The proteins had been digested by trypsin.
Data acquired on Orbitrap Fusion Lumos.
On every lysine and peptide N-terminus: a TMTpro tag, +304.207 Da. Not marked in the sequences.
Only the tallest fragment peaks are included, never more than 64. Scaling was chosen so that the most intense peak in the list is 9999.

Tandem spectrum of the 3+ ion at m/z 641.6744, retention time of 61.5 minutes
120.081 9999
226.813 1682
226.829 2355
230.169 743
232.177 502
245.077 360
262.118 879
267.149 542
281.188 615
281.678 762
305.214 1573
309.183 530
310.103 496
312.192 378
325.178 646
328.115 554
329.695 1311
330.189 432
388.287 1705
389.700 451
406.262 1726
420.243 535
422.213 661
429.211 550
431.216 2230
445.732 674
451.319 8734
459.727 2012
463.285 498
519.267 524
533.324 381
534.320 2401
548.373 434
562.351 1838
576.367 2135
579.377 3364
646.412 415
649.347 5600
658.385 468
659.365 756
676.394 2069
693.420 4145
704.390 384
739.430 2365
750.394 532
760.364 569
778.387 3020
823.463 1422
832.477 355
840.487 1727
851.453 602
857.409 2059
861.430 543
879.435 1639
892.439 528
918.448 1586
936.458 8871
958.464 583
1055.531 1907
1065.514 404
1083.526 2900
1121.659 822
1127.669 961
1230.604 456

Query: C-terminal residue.
Lysine, symbol K.

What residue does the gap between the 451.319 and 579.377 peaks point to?
The distance between the peaks is 128.058, which fits the residue mass of glutamine (Q), 128.059.

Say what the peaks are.
120.081: Imm-F
245.077: internal DE
262.118: internal FN
281.678: y2-NH3++
305.214: intact tag
406.262: b1
451.319: y1
534.320: b2
562.351: y2-NH3
579.377: y2
649.347: b3
676.394: y3-NH3
693.420: y3
750.394: a4
778.387: b4
823.463: y4-NH3
840.487: y4
861.430: b5-H2O
879.435: b5
918.448: b6-H2O
936.458: b6
1055.531: a7
1065.514: b7-H2O
1083.526: b7
1230.604: b8

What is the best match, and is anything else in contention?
{"TQDETGFFNQK": "high"}

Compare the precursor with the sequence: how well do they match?
With a calculated m/z of 641.6750, the error comes to -0.9 ppm.

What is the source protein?
Uncharacterized protein (Bd2243, Q6MKY3), residues 157 to 167.